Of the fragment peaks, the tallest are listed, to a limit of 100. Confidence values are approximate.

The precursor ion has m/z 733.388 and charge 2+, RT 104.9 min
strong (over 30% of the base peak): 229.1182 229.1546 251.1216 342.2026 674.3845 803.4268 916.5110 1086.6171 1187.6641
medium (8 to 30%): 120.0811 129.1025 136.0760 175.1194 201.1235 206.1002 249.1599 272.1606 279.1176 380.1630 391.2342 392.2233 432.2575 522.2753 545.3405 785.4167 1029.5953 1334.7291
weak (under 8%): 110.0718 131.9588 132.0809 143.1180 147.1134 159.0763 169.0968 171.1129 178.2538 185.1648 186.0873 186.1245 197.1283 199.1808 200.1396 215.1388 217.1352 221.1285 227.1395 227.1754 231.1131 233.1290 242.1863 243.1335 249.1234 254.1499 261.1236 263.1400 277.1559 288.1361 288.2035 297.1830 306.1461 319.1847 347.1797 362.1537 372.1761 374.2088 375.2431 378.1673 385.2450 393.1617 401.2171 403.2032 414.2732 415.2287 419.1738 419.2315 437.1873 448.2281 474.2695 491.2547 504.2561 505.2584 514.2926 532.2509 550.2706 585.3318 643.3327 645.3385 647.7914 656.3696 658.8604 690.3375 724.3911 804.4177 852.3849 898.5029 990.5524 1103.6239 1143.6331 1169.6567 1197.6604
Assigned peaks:
175.12 → y1 +R
288.20 → y2 +I
432.26 → y4 +GS
545.34 → y5 +I
674.38 → y6 +E
803.43 → y7 +E
916.51 → y8 +I
1029.60 → y9 +L
1086.62 → y10 +G
1187.66 → y11 +T
1334.73 → y12 +F
279.12 → b2 +MF
380.16 → b3 +T
437.19 → b4 +G
550.27 → b5 +L
415.23 → y4-NH3
656.37 → y6-H2O
785.42 → y7-H2O
898.50 → y8-H2O
1169.66 → y11-H2O
585.33 → y11-H2O^2
658.86 → y12-H2O^2
362.15 → b3-H2O
419.17 → b4-H2O
645.34 → b6-H2O
251.12 → a2
522.28 → a5
724.39 → precursor-H2O^2
143.12 → internal-GL-CO
159.08 → internal-TG
171.11 → internal-GL
199.18 → internal-LI-CO
201.12 → internal-SI
215.14 → internal-IE-CO
221.13 → internal-FT-CO
227.18 → internal-LI
231.11 → internal-FT-H2O
243.13 → internal-IE
249.12 → internal-FT
254.15 → internal-TGL-H2O
272.16 → internal-TGL
288.14 → internal-FTG-H2O
306.15 → internal-FTG
372.18 → internal-IEE
385.25 → internal-TGLI
419.23 → internal-FTGL
120.08 → F immonium
Peptide candidates:
#1 MFTGLIEEIGSIR: 99%
Modified residues: none
Calculated mass: 1464.7647 Da
Intensity explained: 66%
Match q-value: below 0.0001
Protein's organism: Moorella thermoacetica
Measured neutral mass: 1464.761 Da
Order not shown by the fragments: G10-S11

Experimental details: The sample under study is from Moorella thermoacetica ATCC 39073. Sample conditions: strain: ATCC 39073. The peptides come from proteins digested with trypsin. Data were collected with HCD fragmentation on Orbitrap Fusion Lumos.